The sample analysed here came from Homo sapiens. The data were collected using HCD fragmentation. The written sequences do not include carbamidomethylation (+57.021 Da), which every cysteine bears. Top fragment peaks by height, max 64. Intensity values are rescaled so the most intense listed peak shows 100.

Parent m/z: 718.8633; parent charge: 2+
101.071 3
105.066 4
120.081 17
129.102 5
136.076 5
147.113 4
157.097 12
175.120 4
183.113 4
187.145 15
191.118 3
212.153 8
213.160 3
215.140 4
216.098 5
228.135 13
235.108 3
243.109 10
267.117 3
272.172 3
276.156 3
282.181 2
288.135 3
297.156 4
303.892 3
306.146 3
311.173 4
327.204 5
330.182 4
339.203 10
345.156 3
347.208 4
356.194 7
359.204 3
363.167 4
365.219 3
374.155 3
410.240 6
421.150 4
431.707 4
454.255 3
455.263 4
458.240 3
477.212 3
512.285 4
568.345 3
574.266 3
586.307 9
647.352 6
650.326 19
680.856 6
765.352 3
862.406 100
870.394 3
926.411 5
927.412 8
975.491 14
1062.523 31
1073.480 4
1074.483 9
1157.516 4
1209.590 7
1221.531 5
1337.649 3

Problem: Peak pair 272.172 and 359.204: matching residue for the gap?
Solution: The difference is 87.032, which corresponds to serine (S), residue mass 87.032.

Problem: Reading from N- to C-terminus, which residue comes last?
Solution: The residue is arginine (R).

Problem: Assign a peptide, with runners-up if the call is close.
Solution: VGAFSLPDQYSPR (prob. 99%)

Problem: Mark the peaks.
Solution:
175.120: y(1) +R
272.172: y(2) +P
359.204: y(3) +S
650.326: y(5) +QY
765.352: y(6) +D
862.406: y(7) +P
431.707: y(7) 2+
975.491: y(8) +L
1062.523: y(9) +S
1209.590: y(10) +F
1337.649: y(12) +GA
157.097: b(2) +VG
228.135: b(3) +A
129.102: a(2)
235.108: internal FS
288.135: internal AFS-H2O
306.146: internal AFS
363.167: internal GAFS
101.071: imm. Q
120.081: imm. F
136.076: imm. Y